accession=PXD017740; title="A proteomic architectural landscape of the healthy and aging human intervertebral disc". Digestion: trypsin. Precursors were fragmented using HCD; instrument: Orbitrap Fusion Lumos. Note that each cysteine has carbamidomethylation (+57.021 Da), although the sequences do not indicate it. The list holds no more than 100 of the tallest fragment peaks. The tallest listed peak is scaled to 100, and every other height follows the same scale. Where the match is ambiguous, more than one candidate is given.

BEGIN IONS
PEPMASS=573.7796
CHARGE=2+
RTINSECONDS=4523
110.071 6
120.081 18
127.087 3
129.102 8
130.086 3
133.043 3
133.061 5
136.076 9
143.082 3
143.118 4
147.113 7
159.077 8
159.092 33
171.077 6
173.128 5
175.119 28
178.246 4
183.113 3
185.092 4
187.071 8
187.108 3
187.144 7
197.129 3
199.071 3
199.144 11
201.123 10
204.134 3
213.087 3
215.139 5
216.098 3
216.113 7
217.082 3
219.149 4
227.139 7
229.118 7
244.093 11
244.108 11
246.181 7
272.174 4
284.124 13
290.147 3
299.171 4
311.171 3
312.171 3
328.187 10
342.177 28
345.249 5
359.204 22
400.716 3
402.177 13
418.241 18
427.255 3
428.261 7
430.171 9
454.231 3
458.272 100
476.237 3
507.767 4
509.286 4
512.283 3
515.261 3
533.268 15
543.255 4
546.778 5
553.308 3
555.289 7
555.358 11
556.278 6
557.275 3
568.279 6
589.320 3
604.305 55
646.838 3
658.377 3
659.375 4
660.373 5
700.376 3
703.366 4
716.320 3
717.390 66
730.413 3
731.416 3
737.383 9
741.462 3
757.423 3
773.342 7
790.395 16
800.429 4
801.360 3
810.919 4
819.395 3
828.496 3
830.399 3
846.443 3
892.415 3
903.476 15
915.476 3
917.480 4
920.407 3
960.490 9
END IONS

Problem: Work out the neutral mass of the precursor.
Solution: Computed: 1145.545 Da. Method: (m/z − 1.00728) × 2.

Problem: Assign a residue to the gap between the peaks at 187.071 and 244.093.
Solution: Gap of 57.022 observed, consistent with residue mass 57.021 for glycine (G).

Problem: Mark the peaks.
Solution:
| m/z | ion |
|---|---|
| 717.390 | y7 |
| 604.305 | y6 |
| 159.092 | imm W |
| 175.119 | y1 |
| 418.241 | y4 |
| 903.476 | y8 |
| 533.268 | y5 |
| 402.177 | a4 |
| 244.093 | b3 |
| 430.171 | b4 |
| 960.490 | y9 |
| 159.077 | a2 |
| 187.071 | b2 |
| 543.255 | b5 |
| 216.098 | a3 |
| 515.261 | y5-H2O |

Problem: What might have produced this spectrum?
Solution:
1) DAGWLADGSVR: 99%